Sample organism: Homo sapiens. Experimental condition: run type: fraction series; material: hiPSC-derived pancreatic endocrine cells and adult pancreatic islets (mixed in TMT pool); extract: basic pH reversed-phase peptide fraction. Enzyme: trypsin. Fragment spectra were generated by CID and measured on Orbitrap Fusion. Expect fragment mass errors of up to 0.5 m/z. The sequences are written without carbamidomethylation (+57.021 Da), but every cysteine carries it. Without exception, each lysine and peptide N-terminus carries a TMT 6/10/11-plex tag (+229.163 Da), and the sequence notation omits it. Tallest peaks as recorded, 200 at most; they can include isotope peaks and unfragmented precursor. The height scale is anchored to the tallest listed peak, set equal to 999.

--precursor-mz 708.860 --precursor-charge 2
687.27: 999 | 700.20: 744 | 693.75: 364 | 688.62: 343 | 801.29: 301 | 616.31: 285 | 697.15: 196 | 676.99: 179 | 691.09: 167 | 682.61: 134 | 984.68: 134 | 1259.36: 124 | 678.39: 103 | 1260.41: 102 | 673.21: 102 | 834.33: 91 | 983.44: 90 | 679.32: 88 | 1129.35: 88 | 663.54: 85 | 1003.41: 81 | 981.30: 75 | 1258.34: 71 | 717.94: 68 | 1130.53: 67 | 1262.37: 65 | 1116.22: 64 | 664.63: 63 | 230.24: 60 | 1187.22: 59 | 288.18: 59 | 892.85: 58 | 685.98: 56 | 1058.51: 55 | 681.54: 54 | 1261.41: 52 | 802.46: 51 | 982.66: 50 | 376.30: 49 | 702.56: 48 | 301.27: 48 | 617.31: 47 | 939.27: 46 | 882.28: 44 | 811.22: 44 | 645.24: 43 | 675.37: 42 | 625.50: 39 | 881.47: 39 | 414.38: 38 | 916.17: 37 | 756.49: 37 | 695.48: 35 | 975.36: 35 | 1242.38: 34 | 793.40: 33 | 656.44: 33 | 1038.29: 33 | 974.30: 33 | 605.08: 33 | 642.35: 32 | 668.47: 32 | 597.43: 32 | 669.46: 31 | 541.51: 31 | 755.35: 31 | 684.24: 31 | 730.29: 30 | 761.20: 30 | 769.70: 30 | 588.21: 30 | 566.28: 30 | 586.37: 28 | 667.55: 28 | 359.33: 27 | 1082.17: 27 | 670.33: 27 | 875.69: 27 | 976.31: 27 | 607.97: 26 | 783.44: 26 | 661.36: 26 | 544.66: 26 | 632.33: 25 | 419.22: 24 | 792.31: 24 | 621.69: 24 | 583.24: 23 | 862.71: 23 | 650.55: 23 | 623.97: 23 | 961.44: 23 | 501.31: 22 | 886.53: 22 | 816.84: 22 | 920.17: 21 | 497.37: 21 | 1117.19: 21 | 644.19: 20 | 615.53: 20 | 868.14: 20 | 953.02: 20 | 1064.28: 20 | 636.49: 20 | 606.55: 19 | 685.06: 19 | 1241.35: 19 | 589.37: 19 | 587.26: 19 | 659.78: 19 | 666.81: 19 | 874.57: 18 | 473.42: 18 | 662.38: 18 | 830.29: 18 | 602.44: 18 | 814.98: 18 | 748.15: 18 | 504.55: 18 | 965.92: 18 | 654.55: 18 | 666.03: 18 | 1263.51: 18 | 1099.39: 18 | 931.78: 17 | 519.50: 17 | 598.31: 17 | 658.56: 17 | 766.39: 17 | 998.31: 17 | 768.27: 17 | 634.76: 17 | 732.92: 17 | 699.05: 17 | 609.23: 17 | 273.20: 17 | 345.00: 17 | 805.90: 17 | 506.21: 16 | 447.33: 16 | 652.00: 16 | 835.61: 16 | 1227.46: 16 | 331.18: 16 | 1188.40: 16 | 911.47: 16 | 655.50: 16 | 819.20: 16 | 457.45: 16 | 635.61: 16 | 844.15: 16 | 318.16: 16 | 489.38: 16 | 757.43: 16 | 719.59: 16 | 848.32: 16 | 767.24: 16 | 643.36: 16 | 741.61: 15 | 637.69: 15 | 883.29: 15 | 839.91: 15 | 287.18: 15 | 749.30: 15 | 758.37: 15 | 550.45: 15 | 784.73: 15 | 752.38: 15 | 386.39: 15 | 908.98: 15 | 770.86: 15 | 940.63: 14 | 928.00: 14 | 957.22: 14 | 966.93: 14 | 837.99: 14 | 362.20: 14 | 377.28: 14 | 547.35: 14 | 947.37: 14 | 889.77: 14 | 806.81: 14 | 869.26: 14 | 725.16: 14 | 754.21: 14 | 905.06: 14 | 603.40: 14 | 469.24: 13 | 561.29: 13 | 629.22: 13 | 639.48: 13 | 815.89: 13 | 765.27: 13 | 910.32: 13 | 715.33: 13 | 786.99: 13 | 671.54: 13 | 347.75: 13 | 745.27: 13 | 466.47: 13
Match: ALSDAFFTCR (firm)
PTMs: only the fixed ones
Calculated monoisotopic mass: 1415.7070 Da
Matched intensity: 29%
Source protein: Protein angel homolog 1 (ANGEL1, Q9UNK9)
What each peak is:
* 501.31 = b3
* 583.24 = y4
* 588.21 = a4
* 616.31 = b4
* 617.31 = b4 isotope
* 687.27 = b5
* 700.20 = p-H2O^2
* 730.29 = y5
* 801.29 = y6
* 802.46 = y6 isotope
* 834.33 = b6
* 1003.41 = y8